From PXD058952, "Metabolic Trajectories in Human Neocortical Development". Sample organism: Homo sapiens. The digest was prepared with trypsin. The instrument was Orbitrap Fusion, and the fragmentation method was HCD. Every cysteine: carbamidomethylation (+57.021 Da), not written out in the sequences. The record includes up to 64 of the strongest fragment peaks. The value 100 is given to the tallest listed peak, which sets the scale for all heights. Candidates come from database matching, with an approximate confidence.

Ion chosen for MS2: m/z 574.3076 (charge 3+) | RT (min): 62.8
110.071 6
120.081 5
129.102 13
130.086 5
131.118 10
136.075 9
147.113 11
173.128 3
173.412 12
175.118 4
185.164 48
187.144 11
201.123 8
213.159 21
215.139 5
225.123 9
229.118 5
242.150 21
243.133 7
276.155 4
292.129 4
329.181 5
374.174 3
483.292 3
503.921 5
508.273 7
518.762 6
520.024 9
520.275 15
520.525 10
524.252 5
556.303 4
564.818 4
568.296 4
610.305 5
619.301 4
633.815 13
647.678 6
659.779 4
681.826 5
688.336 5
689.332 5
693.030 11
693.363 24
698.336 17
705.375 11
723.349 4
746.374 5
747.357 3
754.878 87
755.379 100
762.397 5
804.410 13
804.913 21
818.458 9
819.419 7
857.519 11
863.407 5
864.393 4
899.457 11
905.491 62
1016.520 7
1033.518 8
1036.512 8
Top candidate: LVLEMVHHNTASLEK (near certain, 99%)
Modified residues: none
Formula: C75H125N21O23S
Precursor mass error: +1.8 ppm
Backbone bonds with an ion: 10 of 14
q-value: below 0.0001
Protein match: Tyrosine-protein kinase BAZ1B (BAZ1B, Q9UIG0)
Organism: Homo sapiens
Measured neutral mass: 1719.901 Da
Order not shown by the fragments: N9-L13
Explained peaks: 110.071 (immonium H), 129.102 (y1-H2O), 130.086 (y1-NH3), 147.113 (y1), 185.164 (a2), 213.159 (b2), 276.155 (y2), 374.174 (int(LEM)), 518.762 (y9²⁺), 568.296 (y10²⁺), 633.815 (y11²⁺), 689.332 (y12-H2O²⁺), 698.336 (y12²⁺), 754.878 (y13²⁺), 755.379 (y13²⁺+i), 762.397 (y7), 804.410 (y14²⁺), 804.913 (y14²⁺+i), 899.457 (y8), 1036.512 (y9)
Likely co-fragmented peptide: LQSLTENLTK/2 at m/z 573.82, with 242.150 (b2), 329.181 (b3), 705.375 (y6), 818.458 (y7), 905.491 (y8)